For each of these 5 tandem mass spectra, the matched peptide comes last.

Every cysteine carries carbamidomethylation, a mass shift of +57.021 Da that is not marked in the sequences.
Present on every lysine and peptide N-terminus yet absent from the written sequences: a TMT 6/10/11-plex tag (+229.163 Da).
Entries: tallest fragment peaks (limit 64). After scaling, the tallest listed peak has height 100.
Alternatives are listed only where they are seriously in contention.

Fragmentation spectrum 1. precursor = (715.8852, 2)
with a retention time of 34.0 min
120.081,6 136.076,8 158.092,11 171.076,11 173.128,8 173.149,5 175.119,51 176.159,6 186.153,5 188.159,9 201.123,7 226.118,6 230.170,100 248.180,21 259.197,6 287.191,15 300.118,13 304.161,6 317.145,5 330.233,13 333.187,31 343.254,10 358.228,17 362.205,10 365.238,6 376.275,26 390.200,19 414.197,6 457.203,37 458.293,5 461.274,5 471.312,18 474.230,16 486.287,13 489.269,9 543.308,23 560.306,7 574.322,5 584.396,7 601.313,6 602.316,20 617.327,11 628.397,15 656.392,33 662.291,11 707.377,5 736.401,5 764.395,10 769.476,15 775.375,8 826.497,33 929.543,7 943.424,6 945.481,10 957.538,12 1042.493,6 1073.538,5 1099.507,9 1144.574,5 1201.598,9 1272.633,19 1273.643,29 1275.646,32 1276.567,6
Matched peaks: y(1) = 175.119 | y(2) = 304.161 | y(4) = 474.230 | y(6) = 662.291 | y(7) = 775.375 | y(9) = 945.481 | y(10) = 1073.538 | y(11) = 1144.574 | b(1) = 287.191 | b(2) = 358.228 | b(3) = 486.287 | b(4) = 543.308 | b(5) = 656.392 | b(6) = 769.476 | b(7) = 826.497 | b(8) = 957.538 | y(1)-NH3 = 158.092 | y(4)-NH3 = 457.203 | a(1) = 259.197 | a(2) = 330.233 | a(3) = 458.293 | a(5) = 628.397 | a(8) = 929.543 | precursor-NH3 2+ = 707.377 | internal P[Oxidation]GE = 300.118 | cleaved tag = 230.170
Rank 1: GAQGLIGMP[Oxidation]GER
Estimated probability: 99%
Close rivals: nothing close
Peptide ends: one end was not made by the enzyme

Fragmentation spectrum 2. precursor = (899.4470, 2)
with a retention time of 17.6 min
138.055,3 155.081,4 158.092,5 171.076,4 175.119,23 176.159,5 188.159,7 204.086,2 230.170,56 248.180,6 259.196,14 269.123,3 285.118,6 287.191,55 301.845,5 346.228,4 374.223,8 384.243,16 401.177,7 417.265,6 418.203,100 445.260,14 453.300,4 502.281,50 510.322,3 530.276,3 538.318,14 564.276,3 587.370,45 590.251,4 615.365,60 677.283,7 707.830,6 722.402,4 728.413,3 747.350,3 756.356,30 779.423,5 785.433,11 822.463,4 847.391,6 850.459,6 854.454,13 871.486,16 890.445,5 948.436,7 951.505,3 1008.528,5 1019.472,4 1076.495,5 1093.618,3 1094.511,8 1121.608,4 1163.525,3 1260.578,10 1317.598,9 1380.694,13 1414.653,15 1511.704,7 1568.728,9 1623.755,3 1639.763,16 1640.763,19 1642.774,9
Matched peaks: y(1) = 175.119 | y(4) = 418.203 | y(6) = 590.251 | y(7) = 677.283 | y(9) = 847.391 | y(10) = 948.436 | y(11) = 1019.472 | y(12) = 1076.495 | y(13) = 1163.525 | y(14) = 1260.578 | y(15) = 1317.598 | y(16) = 1414.653 | y(16) 2+ = 707.830 | y(17) = 1511.704 | y(17) 2+ = 756.356 | b(1) = 287.191 | b(2) = 384.243 | b(4) = 538.318 | b(6) = 722.402 | b(7) = 779.423 | b(8) = 850.459 | b(9) = 951.505 | b(10) = 1008.528 | b(11) = 1121.608 | b(14) = 1380.694 | y(1)-NH3 = 158.092 | y(4)-NH3 = 401.177 | y(17)-H2O 2+ = 747.350 | a(1) = 259.196 | a(3) = 453.300 | a(4) = 510.322 | a(8) = 822.463 | a(11) = 1093.618 | precursor-H2O 2+ = 890.445 | internal PG = 155.081 | cleaved tag = 230.170
Rank 1: GPPGPSGATGLSGDGGER
Estimated probability: 99%
Close rivals: nothing close
Peptide ends: one end was not made by the enzyme

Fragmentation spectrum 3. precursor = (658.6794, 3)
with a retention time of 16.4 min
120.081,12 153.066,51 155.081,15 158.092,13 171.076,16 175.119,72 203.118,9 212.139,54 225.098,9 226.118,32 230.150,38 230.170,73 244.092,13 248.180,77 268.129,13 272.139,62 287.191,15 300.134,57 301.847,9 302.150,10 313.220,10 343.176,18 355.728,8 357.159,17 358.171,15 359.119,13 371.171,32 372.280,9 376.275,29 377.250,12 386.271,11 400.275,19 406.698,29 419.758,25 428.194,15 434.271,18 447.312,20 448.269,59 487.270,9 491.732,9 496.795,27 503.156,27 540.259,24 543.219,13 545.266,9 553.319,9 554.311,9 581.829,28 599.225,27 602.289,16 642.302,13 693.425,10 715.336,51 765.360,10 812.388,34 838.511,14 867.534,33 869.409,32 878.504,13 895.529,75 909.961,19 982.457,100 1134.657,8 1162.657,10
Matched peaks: y(1) = 175.119 | y(5) = 545.266 | y(6) = 602.289 | y(7) = 715.336 | y(7) 2+ = 358.171 | y(8) = 812.388 | y(8) 2+ = 406.698 | y(9) = 869.409 | y(10) = 982.457 | y(10) 2+ = 491.732 | y(11) 2+ = 540.259 | b(1) = 386.271 | b(5) 2+ = 355.728 | b(7) = 838.511 | b(7) 2+ = 419.758 | b(8) = 895.529 | b(8) 2+ = 448.269 | b(9) 2+ = 496.795 | b(10) 2+ = 553.319 | b(11) = 1162.657 | b(11) 2+ = 581.829 | y(1)-NH3 = 158.092 | y(3)-H2O = 343.176 | b(5)-NH3 = 693.425 | b(8)-NH3 = 878.504 | a(8) = 867.534 | a(11) = 1134.657 | internal GP = 155.081 | internal P[Oxidation]G = 171.076 | internal GPP[Oxidation] = 268.129 | cleaved tag = 230.170
Rank 1: RGPLGAGGPP[Oxidation]GPP[Oxidation]GPSGER
Estimated probability: 90%
Close rivals: nothing close

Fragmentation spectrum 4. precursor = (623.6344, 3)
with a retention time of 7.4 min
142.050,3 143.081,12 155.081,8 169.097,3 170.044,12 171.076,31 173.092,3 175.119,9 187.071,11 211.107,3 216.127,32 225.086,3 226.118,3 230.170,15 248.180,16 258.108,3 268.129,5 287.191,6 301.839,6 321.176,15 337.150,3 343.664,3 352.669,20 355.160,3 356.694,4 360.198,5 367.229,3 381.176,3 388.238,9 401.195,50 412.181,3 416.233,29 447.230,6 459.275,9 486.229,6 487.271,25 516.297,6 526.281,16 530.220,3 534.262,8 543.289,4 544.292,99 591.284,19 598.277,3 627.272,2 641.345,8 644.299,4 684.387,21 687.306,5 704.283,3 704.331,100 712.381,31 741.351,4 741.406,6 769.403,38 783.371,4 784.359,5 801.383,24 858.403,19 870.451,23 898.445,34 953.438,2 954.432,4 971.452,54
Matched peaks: y(1) = 175.119 | y(3) = 360.198 | y(4) = 447.230 | y(5) = 534.262 | y(6) = 591.284 | y(7) = 704.331 | y(7) 2+ = 352.669 | y(8) = 801.383 | y(8) 2+ = 401.195 | y(9) = 858.403 | y(10) = 971.452 | y(10) 2+ = 486.229 | b(1) = 287.191 | b(2) = 416.233 | b(3) = 487.271 | b(4) = 544.292 | b(5) = 641.345 | b(6) = 712.381 | b(7) = 769.403 | b(8) = 898.445 | y(7)-NH3 = 687.306 | y(7)-H2O 2+ = 343.664 | y(8)-H2O = 783.371 | y(8)-NH3 = 784.359 | y(10)-H2O = 953.438 | y(10)-NH3 = 954.432 | b(4)-H2O = 526.281 | a(2) = 388.238 | a(3) = 459.275 | a(4) = 516.297 | a(6) = 684.387 | a(7) = 741.406 | a(8) = 870.451 | internal P[Oxidation]G-CO = 143.081 | internal GP = 155.081 | internal PA = 169.097 | internal P[Oxidation]G = 171.076 | internal GE = 187.071 | internal PP[Oxidation] = 211.107 | internal AGP = 226.118 | internal EAG = 258.108 | internal P[Oxidation]GP = 268.129 | internal EAGP = 355.160 | internal P[Oxidation]GPP[Oxidation] = 381.176 | internal P[Oxidation]GSSGQ = 530.220 | cleaved tag = 230.170
Rank 1: GEAGPAGEP[Oxidation]GPP[Oxidation]GSSGQR
Estimated probability: 90%
Close rivals: nothing close

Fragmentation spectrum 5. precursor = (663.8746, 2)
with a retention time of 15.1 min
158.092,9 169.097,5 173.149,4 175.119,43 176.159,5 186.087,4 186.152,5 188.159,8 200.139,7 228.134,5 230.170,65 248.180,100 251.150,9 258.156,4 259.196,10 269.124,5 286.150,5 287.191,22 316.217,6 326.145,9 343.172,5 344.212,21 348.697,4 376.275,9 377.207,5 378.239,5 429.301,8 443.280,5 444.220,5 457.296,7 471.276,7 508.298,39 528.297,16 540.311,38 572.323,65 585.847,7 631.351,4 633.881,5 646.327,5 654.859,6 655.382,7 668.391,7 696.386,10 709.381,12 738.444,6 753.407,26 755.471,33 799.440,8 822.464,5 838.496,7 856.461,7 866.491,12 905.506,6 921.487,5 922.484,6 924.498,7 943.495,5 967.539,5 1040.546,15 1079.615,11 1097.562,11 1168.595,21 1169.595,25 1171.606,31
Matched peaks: y(1) = 175.119 | y(6) = 631.351 | y(8) = 799.440 | y(9) = 856.461 | y(10) = 943.495 | y(11) = 1040.546 | b(1) = 287.191 | b(3) = 471.276 | b(4) = 528.297 | b(6) = 696.386 | b(7) = 753.407 | b(8) = 866.491 | b(9) = 967.539 | y(1)-NH3 = 158.092 | y(2)-NH3 = 286.150 | y(3)-NH3 = 343.172 | y(4)-NH3 = 444.220 | a(1) = 259.196 | a(3) = 443.280 | a(6) = 668.391 | a(8) = 838.496 | precursor-H2O 2+ = 654.859 | cleaved tag = 230.170
Rank 1: GPSGPAGLTGQR
Estimated probability: 90%
Close rivals: nothing close
Peptide ends: one end was not made by the enzyme

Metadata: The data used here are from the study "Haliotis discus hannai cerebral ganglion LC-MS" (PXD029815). Sampled organism(s): Haliotis discus hannai. Ganglia lysed in urea/SDS buffer, trypsin digested, desalted, TMT 10-plex labelled, high-pH C18 fractionated into 10 fractions; EASY-nLC 1200 with Q Exactive HF-X, positive DDA, top-40 HCD. Sample conditions: run type: fraction series; material: cerebral ganglion; time of day: 00:00 (group D) and 12:00 (group L) mixed in TMT set. Protease used: trypsin. Fragmentation: HCD.